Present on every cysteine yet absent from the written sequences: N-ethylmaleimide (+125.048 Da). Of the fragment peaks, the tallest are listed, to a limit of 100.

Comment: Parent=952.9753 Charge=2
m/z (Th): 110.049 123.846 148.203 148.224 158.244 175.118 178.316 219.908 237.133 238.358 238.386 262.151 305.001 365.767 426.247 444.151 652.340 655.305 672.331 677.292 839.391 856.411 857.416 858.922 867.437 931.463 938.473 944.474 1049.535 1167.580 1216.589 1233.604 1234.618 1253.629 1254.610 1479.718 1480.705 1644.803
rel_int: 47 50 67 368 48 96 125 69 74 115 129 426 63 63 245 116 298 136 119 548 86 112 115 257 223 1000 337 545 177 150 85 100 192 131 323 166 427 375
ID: TAPRPESPAAAPSPPSESR
How sure: 0.90
Lower-ranked matches: -
PTMs: none | Theoretical neutral mass: 1903.9388 Da | Matched intensity: 35% | Cleavages seen: 6 of 18 | Source protein: Eukaryotic translation initiation factor 3 subunit A (TIF32, A0A061BH40) | Protein's organism: Rhodotorula toruloides | Order not shown by the fragments: T1-R4, P5-E6, S7-A11, P12-S13, P14-E17
Labelled peaks: 944.474 -> p-NH3++, 262.151 -> y2, 652.340 -> b6, 426.247 -> b4, 1049.535 -> b11, 1479.718 -> y15, 655.305 -> y6-NH3, 1253.629 -> y13, 672.331 -> y6, 857.416 -> b18-NH3++, 856.411 -> y8, 1233.604 -> b13, 175.118 -> y1, 839.391 -> y8-NH3, 1216.589 -> b13-NH3

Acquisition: Organisms in this study: Yarrowia lipolytica and Rhodotorula toruloides. Conditions of this sample: strain: IFO0880; material: cells; method: label-free data-dependent acquisition, Orbitrap Fusion Lumos. enzyme=trypsin. Fragment ions were generated by HCD.